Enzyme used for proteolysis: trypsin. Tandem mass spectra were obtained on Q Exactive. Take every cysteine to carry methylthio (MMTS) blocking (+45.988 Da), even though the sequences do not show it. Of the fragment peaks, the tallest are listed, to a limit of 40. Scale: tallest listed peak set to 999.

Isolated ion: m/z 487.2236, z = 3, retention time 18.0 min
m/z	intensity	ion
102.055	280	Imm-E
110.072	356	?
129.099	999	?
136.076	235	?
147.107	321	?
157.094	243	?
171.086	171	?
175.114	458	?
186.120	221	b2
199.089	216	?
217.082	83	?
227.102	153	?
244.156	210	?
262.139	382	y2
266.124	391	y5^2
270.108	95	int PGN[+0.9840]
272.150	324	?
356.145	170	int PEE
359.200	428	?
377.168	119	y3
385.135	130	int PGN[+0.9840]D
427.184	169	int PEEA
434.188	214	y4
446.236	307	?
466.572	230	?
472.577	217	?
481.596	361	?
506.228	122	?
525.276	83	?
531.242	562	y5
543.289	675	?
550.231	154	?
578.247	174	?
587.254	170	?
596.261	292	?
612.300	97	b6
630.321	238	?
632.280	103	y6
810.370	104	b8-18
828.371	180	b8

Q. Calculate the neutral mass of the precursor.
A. 1458.649 Da. Working: subtract the proton mass 1.00728 from the m/z, then multiply by 3.

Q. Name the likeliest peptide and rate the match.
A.
* GKPEEASETPGN[+0.9840]DK, 0.99

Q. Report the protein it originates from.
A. Erythrocyte membrane protein band 4.1 like 2 (EPB41L2, A0A8V0XPT4), residues 25 to 38.

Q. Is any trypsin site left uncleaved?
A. No site was missed.

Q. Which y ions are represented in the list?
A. y2, y3, y4, y5 and y6.